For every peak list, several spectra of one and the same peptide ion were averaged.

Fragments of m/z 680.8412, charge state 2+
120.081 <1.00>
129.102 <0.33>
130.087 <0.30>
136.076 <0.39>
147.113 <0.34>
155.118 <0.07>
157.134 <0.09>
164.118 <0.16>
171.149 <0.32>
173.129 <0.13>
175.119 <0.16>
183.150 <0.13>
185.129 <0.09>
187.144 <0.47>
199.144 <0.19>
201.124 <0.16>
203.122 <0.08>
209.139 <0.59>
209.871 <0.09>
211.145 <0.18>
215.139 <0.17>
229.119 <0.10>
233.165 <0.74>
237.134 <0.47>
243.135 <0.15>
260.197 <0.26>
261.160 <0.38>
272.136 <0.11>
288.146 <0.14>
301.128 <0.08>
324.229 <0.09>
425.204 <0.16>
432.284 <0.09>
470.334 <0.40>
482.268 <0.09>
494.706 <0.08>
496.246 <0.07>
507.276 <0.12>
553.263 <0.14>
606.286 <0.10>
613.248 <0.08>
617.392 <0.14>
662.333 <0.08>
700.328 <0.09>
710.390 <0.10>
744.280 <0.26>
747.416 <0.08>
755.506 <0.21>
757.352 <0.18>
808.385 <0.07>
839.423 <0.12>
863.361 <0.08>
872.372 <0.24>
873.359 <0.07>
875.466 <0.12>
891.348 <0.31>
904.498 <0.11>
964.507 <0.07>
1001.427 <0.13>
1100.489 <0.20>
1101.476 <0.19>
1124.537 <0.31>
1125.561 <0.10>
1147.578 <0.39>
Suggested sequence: HVC[+57.0215]SEMFPLLK (0.99)
Modified residues: carbamidomethylation on C3
Formula: C61H97N15O16S2
Theoretical neutral mass: 1359.6679 Da
Share of listed intensity explained: 41%
Bonds covered: 8 of 10
Taxon: Escherichia coli
Interpreted peaks: 120.081 (imm F) | 129.102 (y1-H2O) | 130.087 (y1-NH3) | 147.113 (y1) | 209.139 (a2) | 237.134 (b2) | 260.197 (y2) | 324.229 (internal PLL) | 470.334 (y4) | 494.706 (b8++) | 613.248 (b5) | 617.392 (y5) | 744.280 (b6) | 863.361 (a7) | 891.348 (b7) | 964.507 (y8) | 1101.476 (b9) | 1124.537 (y9)

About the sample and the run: Material from Escherichia coli was analysed. For these spectra the fragmentation method was HCD.